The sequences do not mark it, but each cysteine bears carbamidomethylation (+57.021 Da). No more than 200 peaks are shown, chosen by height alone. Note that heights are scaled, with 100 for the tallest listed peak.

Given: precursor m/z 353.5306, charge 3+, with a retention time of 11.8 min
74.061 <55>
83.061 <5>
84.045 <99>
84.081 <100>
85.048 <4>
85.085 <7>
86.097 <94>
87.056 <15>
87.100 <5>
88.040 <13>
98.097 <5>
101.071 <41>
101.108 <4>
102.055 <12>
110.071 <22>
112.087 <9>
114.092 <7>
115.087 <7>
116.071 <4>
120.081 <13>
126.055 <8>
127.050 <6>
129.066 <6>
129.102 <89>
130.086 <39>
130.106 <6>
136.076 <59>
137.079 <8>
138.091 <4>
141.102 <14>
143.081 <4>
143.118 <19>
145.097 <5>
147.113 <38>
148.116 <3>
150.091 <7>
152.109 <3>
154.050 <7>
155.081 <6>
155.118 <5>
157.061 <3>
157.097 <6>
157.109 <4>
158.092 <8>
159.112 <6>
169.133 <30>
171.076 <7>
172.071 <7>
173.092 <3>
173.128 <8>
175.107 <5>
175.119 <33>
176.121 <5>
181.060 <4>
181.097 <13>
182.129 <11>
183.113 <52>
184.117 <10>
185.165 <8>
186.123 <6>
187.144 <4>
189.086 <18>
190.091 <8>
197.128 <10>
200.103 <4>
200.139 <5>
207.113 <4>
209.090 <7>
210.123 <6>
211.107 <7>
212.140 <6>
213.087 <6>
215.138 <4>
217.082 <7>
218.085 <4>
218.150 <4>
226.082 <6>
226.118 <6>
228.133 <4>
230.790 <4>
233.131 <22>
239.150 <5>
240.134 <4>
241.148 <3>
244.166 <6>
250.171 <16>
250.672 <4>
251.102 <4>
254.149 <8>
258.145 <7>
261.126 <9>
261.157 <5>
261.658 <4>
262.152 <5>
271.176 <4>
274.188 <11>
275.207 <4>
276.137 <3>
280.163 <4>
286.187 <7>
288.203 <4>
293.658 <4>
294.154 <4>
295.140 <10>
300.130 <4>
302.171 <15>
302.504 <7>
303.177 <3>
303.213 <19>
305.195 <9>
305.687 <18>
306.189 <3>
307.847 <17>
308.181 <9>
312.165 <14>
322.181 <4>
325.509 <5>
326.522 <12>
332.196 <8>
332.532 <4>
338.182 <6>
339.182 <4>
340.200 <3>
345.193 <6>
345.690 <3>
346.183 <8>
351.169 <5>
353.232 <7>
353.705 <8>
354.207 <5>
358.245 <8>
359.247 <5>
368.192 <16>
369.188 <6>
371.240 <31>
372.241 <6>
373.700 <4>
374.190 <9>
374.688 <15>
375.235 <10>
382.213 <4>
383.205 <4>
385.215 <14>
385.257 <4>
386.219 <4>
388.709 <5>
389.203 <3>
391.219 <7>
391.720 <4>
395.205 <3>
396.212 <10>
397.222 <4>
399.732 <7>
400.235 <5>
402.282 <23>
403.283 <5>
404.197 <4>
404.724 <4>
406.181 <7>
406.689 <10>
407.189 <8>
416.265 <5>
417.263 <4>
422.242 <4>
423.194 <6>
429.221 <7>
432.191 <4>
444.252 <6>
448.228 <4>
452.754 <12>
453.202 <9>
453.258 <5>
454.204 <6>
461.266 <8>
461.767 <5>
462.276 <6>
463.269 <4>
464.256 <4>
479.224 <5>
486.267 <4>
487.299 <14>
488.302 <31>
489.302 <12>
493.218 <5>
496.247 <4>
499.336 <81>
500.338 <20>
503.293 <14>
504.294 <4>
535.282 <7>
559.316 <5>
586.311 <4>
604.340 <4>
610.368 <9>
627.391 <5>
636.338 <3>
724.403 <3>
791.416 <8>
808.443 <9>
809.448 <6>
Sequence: M(ox)LGNQPVRK
Certainty: near certain, 99%
Molecular formula: C44H79N15O13S; Calculated mass: 1057.5702 Da; Matched intensity: 44%; Backbone bonds with an ion: 6 of 8; Source protein: SLC2A13 (MEDL_59130, A0A8S3UT14); Organism: Mytilus edulis; Observed mass: 1057.570 Da; Residues whose order the peaks leave open: M1-L2, G3-N4
Matched peaks: 84.08 -> imm K-NH3 | 84.05 -> imm Q-NH3 | 86.10 -> imm L/I | 129.10 -> y(1)-H2O | 499.34 -> y(4) | 74.06 -> y(1)^2+ | 101.07 -> imm Q | 130.09 -> y(1)-NH3 | 147.11 -> y(1) | 402.28 -> y(3) | 233.13 -> a(2) | 500.34 -> y(4) isotope | 303.21 -> y(2) | 305.69 -> y(5)-NH3^2+ | 250.17 -> y(4)^2+ | 368.19 -> b(4)-CH4SO | 87.06 -> imm N | 197.13 -> b(2)-CH4SO | 261.13 -> b(2) | 112.09 -> imm R-NH3 | 610.37 -> y(5)-NH3 | 332.20 -> parent-CH4SO^3+ | 254.15 -> b(3)-CH4SO | 391.22 -> y(7)-NH3^2+ | 399.73 -> y(7)^2+ | 353.23 -> internal PVR | 85.09 -> imm K-NH3 isotope | 286.19 -> y(2)-NH3 | 130.11 -> y(1)-H2O isotope | 400.24 -> y(7)^2+ isotope | 87.10 -> imm L/I isotope | 403.28 -> y(3) isotope | 627.39 -> y(5) | 250.67 -> y(4)^2+ isotope | 101.11 -> imm K | 332.53 -> parent-CH4SO^3+ isotope | 448.23 -> b(8)-NH3^2+ | 432.19 -> b(4) | 385.26 -> y(3)-NH3 | 404.20 -> a(4) | 391.72 -> y(7)-NH3^2+ isotope | 300.13 -> internal GNQ | 85.05 -> imm Q-NH3 isotope | 724.40 -> y(6)-NH3 | 152.11 -> y(2)^2+ | 306.19 -> y(5)-NH3^2+ isotope | 148.12 -> y(1) isotope

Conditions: Sampled organism(s): Mytilus edulis. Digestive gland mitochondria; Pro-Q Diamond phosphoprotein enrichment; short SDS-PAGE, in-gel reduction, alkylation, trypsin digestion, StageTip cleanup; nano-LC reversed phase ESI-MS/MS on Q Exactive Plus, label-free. Sample conditions: material: digestive gland mitochondria; extract: phosphoprotein enrichment; treatment: hypoxia-reoxygenation (10 min anoxia, 15 min reoxygenation). Proteolysis was carried out with trypsin.